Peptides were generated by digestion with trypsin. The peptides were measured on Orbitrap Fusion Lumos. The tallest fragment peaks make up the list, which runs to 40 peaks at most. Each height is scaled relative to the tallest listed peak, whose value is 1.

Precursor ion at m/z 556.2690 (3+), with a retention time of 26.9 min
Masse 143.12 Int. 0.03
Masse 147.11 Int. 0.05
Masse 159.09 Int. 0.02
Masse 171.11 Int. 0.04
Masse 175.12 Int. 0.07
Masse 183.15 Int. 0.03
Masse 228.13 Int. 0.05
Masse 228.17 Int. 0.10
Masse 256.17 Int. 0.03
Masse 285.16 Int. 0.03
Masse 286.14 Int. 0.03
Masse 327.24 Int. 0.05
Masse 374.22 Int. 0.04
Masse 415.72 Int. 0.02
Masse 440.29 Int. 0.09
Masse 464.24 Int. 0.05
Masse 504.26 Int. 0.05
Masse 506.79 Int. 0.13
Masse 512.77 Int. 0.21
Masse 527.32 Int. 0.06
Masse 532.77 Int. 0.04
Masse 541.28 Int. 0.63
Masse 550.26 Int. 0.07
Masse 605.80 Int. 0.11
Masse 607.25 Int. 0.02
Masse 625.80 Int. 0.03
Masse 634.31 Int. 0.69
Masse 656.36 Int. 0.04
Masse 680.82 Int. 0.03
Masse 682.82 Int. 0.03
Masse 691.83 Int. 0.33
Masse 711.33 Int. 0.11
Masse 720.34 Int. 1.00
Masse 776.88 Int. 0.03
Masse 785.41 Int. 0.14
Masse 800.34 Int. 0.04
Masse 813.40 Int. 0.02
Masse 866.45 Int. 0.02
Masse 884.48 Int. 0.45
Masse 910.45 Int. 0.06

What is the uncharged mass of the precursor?
A neutral mass of 1665.785 Da follows from (m/z − 1.00728) × 3.

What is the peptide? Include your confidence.
1. GGLGDGEGPPGGRGEAQR | 0.99

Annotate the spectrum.
y1 +R = 175.12; y3 +AQ = 374.22; y8²⁺ = 415.72; y9²⁺ +P = 464.24; y10²⁺ +P = 512.77; y11²⁺ +G = 541.28; y12²⁺ +E = 605.80; y13²⁺ +G = 634.31; y14²⁺ +D = 691.83; y15²⁺ +G = 720.34; y16²⁺ +L = 776.88; b3 +GGL = 228.13; b4 +G = 285.16; b16²⁺ = 682.82; y8-NH3 = 813.40; y9-NH3 = 910.45; y10-NH3²⁺ = 504.26; y11-NH3²⁺ = 532.77; y13-NH3²⁺ = 625.80; y15-H2O²⁺ = 711.33; p-H2O³⁺ = 550.26; GL-CO internal = 143.12; GL internal = 171.11; LGD internal = 286.14
Likely co-fragmented peptide: VKVEESPPVK, 2+, precursor 556.32. Ions: y1 = 147.11; b2 = 228.17; b3 = 327.24; y4 = 440.29; y5 = 527.32; y6 = 656.36; y7 = 785.41; y8 = 884.48